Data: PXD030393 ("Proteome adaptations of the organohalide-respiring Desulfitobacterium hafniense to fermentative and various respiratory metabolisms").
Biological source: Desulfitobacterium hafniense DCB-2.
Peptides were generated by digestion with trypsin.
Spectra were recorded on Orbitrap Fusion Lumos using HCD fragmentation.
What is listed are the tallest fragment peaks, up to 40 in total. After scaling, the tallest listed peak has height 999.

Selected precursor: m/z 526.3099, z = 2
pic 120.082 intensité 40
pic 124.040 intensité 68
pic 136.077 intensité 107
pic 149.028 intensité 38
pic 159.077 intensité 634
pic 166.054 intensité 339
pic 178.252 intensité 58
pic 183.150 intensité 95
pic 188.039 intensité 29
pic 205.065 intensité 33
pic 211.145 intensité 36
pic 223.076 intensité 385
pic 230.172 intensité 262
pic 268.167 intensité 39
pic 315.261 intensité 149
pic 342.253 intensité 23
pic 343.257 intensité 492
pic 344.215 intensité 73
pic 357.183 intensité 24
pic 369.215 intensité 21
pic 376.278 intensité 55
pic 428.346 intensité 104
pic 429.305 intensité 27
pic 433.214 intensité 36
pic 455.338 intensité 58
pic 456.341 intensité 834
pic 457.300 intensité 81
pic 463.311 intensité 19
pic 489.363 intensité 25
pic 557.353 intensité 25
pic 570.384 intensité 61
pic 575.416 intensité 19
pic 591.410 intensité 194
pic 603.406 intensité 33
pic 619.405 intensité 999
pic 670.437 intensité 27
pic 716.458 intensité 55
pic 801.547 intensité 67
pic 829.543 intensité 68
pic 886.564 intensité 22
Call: (tmt)-LLYPLGM(ox) 99%
Modified residues: a TMT 6/10/11-plex tag on the N-terminus and oxidation on M7
Chemical formula: C47[13C]4H83N8[15N]O12S
Theoretical neutral mass: 1050.5986 Da
Mass error: +6.3 ppm
Cleavages seen: 6 of 6
Taxon: Desulfitobacterium hafniense
Observed mass: 1050.605 Da
Fragment matches: 136.08 (imm(Y)), 159.08 (y2-CH4SO), 166.05 (y1), 183.15 (int(PL-CO)), 205.07 (y2-H2O), 211.15 (int(PL)), 223.08 (y2), 230.17 (intact tag), 268.17 (int(PLG)), 315.26 (a1), 343.26 (b1), 369.22 (y4-CH4SO), 428.35 (a2), 433.21 (y4), 456.34 (b2), 591.41 (a3), 619.41 (b3), 716.46 (b4), 801.55 (a5), 829.54 (b5), 886.56 (b6)